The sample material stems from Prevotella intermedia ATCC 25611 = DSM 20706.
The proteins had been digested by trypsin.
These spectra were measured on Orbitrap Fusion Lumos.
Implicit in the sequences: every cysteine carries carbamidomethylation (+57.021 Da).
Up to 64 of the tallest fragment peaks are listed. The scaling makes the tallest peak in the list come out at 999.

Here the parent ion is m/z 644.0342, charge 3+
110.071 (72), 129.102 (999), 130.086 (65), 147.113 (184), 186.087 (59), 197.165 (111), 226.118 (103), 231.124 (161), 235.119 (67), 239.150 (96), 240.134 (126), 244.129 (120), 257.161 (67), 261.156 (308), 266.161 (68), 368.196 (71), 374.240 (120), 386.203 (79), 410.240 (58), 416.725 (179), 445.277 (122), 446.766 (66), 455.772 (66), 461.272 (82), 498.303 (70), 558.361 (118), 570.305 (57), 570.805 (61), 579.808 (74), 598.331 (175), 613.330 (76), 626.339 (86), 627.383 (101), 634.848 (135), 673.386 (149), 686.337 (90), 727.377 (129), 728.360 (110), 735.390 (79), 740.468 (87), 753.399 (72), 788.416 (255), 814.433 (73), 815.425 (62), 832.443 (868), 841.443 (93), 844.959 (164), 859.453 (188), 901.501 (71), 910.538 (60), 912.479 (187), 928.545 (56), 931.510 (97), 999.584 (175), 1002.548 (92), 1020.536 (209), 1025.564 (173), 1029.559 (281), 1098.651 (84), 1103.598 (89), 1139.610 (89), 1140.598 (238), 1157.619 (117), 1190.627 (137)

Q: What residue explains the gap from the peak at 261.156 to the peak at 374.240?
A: Gap 113.084: leucine or isoleucine (L/I), residue mass 113.084.

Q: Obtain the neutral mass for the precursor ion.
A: Mass (neutral) 1929.081 Da, computed as (m/z − 1.00728) × 3.

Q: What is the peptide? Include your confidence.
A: KIIASNLSTAVPHHSLNK [99%]

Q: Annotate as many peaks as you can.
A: imm H = 110.07, y1-H2O+ = 129.10, y1-NH3+ = 130.09, y1+ = 147.11, internal-PH = 235.12, y2-NH3+ = 244.13, y2+ = 261.16, y6++ = 368.20, y3+ = 374.24, internal-IASN = 386.20, y7++ = 416.73, b9-H2O++ = 455.77, y4+ = 461.27, y5+ = 598.33, b6+ = 627.38, internal-PHHSLN = 686.34, y6+ = 735.39, b7+ = 740.47, y15++ = 788.42, y7-H2O+ = 814.43, y7+ = 832.44, y16++ = 844.96, y17++ = 901.50, b9-H2O+ = 910.54, b9+ = 928.55, y8+ = 931.51, b10+ = 999.58, y9+ = 1002.55, b11+ = 1098.65, y10+ = 1103.60, y11+ = 1190.63
Likely interfering peptide: KQGLANDIALNK/2 at m/z 642.87, with b2+ = 257.16, y4+ = 445.28, b5+ = 498.30, y5+ = 558.36, y6+ = 673.39, b7+ = 727.38